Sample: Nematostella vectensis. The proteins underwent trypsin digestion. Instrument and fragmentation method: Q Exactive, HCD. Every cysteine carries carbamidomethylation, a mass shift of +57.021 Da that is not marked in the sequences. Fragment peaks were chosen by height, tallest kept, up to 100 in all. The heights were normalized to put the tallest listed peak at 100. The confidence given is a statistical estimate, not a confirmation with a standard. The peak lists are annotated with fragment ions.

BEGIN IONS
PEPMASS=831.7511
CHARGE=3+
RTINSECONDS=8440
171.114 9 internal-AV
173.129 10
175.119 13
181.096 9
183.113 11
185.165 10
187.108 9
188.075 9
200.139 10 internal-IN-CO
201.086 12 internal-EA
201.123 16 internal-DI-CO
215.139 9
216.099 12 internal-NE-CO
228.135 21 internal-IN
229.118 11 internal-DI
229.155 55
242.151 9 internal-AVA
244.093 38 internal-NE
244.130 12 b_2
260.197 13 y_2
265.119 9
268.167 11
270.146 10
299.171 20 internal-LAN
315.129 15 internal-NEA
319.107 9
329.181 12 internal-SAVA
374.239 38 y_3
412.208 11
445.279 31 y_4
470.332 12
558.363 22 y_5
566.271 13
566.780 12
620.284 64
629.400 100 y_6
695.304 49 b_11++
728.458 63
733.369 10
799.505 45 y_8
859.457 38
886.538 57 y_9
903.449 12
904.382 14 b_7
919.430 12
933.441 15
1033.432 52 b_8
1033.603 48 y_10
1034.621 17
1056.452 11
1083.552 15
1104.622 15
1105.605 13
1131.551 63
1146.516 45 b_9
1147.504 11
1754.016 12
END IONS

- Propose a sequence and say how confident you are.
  {"KDDIDMWEINEAFSAVALANIK": 0.99}

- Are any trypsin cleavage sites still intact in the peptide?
  After K1; 1 in total.

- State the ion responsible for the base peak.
  The signal at m/z 629.400 is annotated y_6: the last 6 residues (ALANIK), charge 1+.

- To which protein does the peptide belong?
  acetyl-CoA C-acetyltransferase (NEMVEDRAFT_v1g239738, A7RPB4), residues 308 to 329.

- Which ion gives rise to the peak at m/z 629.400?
  m/z: 629.400 | Ion: y_6 | Description: the last 6 residues (ALANIK), charge 1+